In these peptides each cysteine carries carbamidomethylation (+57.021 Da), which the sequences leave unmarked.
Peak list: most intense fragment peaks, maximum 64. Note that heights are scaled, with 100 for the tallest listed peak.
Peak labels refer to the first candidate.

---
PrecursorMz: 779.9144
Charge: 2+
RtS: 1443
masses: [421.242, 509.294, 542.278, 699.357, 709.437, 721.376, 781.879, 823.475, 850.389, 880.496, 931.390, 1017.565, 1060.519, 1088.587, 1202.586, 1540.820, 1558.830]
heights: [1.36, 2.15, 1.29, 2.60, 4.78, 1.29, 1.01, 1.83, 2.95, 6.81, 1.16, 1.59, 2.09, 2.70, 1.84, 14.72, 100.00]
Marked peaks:
mz,ion
709.437,y6
823.475,y7
880.496,y8
1017.565,y9
1088.587,y10
542.278,b5
850.389,b8
1558.830,p
Rank 1: EVEIAHGNPLLNPR (confidence 0.90)
Calculated monoisotopic mass: 1557.8263 Da
Share of listed intensity explained: 81%
Backbone bonds with an ion: 5 of 13
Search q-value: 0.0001
Protein's organism: Periconia digitata
Residues whose order the peaks leave open: E1-I4, P9-R14

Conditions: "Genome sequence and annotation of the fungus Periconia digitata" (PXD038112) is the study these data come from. The sample is from Periconia digitata. Sample details: strain: Y3 (CNCM I-4278); material: mycelium. Digestion was done with trypsin. Instrument for these spectra: timsTOF Pro.